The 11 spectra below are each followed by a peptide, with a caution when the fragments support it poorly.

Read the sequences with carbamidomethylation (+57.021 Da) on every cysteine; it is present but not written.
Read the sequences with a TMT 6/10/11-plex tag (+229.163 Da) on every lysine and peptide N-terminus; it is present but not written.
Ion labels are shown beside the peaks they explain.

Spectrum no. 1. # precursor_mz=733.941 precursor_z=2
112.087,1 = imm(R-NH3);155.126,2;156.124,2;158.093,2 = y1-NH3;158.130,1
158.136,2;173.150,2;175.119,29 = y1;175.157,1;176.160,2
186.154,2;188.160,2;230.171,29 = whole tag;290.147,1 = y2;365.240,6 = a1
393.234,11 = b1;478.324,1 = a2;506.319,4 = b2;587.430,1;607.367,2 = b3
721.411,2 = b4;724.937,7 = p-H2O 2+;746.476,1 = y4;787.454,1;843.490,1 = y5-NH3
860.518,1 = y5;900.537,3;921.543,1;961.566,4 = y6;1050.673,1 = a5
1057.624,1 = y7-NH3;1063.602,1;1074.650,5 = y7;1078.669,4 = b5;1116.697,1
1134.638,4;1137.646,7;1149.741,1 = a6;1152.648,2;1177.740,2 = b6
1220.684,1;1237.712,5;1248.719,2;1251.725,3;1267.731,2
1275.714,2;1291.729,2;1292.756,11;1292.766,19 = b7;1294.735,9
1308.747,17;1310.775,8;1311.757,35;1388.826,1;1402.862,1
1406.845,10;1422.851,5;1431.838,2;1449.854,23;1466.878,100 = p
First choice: YLTNKVDR 99%
Bond coverage: 7 of 7 | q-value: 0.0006 | From protein: Phosphoribosylformylglycinamidine synthase (PFAS, O15067) | Residues: 679-686 | Neutral mass: 1465.867 Da

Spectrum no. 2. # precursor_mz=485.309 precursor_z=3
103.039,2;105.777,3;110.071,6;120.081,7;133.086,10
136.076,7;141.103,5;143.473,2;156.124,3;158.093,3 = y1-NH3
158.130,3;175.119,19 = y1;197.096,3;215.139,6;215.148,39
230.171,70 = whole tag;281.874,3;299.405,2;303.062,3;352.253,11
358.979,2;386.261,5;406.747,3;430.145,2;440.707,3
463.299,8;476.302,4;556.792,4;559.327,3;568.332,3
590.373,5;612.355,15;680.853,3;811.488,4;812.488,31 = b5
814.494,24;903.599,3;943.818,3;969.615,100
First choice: LVLPCLQLLR 60%
Neutral mass: 1452.905 Da

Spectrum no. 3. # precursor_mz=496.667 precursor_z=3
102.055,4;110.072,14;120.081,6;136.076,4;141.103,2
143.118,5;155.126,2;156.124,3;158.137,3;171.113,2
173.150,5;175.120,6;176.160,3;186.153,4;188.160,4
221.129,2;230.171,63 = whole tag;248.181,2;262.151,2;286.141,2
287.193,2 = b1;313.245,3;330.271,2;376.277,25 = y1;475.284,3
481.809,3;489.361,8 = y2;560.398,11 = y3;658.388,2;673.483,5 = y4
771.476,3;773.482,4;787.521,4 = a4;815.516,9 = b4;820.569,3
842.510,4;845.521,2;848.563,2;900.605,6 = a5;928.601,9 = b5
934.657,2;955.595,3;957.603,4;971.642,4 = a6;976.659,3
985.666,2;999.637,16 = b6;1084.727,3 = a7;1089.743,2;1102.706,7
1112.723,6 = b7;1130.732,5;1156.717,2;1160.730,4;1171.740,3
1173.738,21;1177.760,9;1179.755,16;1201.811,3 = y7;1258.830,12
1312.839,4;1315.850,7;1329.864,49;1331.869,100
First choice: GGNKLALK 99%
Bond coverage: 5 of 7 | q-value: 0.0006 | From protein: Telomerase RNA component interacting RNase (TRIR, Q9BQ61) | Residues: 121-128 | Neutral mass: 1486.979 Da

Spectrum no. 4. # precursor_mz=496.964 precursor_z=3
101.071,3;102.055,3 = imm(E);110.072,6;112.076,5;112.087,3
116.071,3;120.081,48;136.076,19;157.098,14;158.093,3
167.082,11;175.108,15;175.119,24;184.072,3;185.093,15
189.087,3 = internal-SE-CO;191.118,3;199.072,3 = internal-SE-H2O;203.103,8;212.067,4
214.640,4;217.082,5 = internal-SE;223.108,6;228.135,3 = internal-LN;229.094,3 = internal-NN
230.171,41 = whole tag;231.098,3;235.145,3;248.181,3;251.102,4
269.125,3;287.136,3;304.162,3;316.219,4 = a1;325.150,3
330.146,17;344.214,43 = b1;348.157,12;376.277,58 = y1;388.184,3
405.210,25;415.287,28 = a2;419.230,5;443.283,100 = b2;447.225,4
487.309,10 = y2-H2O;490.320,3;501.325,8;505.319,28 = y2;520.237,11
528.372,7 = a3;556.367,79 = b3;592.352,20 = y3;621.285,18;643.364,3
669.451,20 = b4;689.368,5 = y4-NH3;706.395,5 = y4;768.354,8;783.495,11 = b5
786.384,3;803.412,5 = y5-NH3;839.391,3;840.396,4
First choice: NVLLNNSEK 99%
Bond coverage: 8 of 8 | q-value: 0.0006 | From protein: RNA cytosine C(5)-methyltransferase NSUN2 (NSUN2, Q08J23) | Residues: 569-577 | Neutral mass: 1487.870 Da

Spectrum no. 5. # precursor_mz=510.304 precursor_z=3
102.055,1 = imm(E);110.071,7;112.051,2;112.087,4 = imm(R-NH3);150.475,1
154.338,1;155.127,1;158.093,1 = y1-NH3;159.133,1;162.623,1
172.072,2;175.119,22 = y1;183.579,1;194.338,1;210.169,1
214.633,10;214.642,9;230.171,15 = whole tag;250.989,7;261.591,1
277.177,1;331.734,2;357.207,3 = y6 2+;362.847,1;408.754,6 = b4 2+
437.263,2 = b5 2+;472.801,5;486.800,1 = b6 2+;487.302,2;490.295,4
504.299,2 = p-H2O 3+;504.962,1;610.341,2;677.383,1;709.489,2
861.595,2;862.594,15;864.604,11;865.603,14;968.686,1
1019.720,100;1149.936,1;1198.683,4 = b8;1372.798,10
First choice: GKGDGVPERR 90%
Bond coverage: 5 of 9 | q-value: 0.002 | From protein: Chromatin assembly factor 1 subunit A (CHAF1A, Q13111) | Residues: 543-552 | Neutral mass: 1527.890 Da

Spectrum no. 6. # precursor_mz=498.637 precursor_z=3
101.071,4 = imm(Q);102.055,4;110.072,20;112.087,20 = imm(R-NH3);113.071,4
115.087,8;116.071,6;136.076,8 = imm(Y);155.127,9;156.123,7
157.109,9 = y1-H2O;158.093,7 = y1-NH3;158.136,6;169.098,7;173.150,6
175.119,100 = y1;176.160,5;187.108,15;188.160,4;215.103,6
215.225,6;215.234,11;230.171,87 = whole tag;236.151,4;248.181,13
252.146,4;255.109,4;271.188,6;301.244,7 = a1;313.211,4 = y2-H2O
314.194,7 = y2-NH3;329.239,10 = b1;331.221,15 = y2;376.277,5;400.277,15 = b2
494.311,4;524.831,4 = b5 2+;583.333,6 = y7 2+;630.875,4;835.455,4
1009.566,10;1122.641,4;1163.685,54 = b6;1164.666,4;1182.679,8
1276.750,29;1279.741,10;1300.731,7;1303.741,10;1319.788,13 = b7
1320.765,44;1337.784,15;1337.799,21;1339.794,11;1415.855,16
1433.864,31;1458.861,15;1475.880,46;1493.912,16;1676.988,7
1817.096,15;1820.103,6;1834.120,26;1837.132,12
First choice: VAYQKDRR 95%
Bond coverage: 5 of 7 | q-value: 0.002 | From protein: Structural maintenance of chromosomes protein 4 (SMC4, Q9NTJ3) | Residues: 727-734 | Neutral mass: 1492.889 Da

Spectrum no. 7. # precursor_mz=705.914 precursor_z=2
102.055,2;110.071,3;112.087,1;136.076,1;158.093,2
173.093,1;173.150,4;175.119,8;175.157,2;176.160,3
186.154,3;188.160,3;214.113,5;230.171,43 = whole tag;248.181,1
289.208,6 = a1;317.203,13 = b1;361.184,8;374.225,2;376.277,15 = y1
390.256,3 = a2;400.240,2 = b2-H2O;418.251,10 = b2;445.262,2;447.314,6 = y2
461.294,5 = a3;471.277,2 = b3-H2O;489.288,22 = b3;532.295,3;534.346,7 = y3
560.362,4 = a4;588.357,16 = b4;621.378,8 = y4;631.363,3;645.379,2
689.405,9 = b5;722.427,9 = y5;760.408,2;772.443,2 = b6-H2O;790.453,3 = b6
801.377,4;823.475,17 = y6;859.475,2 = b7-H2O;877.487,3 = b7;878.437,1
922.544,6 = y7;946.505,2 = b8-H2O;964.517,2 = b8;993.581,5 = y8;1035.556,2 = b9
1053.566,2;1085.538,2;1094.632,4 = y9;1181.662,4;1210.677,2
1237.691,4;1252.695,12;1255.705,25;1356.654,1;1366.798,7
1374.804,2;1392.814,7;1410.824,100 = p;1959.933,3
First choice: STAVTTSSAK 99%
Bond coverage: 9 of 9 | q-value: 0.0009 | From protein: RNA-binding protein Raly (RALY, Q9UKM9) | Residues: 170-179 | Neutral mass: 1409.813 Da

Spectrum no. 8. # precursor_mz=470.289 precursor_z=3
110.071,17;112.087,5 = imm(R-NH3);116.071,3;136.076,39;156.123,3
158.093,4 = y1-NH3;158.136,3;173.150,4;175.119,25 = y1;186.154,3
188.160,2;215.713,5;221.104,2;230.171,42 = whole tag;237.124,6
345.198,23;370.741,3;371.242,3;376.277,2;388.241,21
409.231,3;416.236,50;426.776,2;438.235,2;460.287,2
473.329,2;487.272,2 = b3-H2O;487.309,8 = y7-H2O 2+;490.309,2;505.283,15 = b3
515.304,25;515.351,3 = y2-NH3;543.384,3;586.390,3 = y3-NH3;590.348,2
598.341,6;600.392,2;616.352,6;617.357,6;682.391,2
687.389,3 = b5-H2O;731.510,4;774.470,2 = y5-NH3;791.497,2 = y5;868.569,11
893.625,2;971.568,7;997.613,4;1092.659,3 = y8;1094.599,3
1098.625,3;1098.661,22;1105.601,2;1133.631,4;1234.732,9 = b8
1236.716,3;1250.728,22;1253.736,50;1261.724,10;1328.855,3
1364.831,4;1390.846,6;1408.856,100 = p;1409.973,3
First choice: STSISTAKR 90%
Bond coverage: 4 of 8 | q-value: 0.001 | From protein: DNA polymerase epsilon catalytic subunit A (POLE, Q07864) | Residues: 1051-1059 | Neutral mass: 1407.845 Da

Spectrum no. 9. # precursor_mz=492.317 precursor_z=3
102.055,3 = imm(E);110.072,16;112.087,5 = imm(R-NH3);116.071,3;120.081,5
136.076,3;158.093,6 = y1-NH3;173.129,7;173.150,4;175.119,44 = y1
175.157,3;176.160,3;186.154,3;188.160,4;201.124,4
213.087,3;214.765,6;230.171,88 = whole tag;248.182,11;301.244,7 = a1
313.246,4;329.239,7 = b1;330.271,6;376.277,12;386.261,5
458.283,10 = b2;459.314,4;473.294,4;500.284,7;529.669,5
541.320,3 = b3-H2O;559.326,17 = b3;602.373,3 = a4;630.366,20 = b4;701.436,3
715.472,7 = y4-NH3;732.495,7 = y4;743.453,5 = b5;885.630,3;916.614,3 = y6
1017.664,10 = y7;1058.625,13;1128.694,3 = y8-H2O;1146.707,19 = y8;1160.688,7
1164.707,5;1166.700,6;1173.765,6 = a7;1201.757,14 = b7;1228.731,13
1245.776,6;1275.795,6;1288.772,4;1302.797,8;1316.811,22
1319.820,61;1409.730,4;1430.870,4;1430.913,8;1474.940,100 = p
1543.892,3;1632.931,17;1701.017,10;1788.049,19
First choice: VETAITKVR 99%
Bond coverage: 7 of 8 | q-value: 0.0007 | From protein: WD repeat-containing protein 43 (WDR43, Q15061) | Residues: 385-393 | Neutral mass: 1473.929 Da

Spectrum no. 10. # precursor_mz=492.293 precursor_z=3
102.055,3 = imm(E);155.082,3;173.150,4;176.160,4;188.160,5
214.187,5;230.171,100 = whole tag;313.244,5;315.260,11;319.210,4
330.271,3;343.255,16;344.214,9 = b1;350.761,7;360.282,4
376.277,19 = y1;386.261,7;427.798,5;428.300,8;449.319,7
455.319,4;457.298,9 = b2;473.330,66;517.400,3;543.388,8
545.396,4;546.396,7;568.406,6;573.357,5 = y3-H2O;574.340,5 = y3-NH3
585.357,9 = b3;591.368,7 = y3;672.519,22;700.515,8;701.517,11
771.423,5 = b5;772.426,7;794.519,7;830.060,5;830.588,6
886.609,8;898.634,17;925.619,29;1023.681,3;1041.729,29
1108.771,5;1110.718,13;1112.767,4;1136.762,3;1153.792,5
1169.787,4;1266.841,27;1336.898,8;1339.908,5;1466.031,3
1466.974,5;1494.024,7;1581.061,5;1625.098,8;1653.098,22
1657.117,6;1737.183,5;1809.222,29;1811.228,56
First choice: NLQEGLQSK 90%
Bond coverage: 6 of 8 | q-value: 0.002 | From protein: Protein TANC1 (TANC1, Q9C0D5) | Residues: 1490-1498 | Neutral mass: 1473.857 Da

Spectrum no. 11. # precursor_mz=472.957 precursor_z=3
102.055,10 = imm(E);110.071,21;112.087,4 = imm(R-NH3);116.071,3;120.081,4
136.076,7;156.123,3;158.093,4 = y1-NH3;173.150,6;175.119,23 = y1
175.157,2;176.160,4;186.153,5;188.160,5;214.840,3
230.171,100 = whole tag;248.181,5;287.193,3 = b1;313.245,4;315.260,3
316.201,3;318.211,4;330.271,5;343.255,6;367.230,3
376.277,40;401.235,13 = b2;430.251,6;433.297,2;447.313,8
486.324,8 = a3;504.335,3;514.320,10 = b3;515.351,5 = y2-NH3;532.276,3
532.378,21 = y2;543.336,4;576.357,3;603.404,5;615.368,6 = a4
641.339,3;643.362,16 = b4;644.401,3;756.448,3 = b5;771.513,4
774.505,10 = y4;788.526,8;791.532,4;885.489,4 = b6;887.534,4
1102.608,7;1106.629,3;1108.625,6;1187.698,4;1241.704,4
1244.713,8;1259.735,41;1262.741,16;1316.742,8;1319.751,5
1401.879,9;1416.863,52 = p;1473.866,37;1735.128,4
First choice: GNLELEKR 99%
Bond coverage: 7 of 7 | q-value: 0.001 | From protein: Intersectin-1 (ITSN1, Q15811) | Residues: 361-368 | Neutral mass: 1415.849 Da

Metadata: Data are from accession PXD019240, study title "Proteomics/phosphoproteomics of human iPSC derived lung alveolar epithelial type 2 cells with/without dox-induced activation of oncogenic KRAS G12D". This sample is of Homo sapiens origin. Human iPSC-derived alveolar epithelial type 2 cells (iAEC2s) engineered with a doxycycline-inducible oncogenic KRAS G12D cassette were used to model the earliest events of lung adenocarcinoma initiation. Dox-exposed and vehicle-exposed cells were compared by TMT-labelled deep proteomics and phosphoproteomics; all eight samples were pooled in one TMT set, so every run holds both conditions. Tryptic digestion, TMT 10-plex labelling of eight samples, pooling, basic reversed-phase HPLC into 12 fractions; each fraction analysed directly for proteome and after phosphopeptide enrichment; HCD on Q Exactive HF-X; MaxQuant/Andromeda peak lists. The protease used was trypsin. Recorded on Q Exactive HF-X. The peak lists were processed by MaxQuant, which moves fragments of known charge to their 1+ m/z.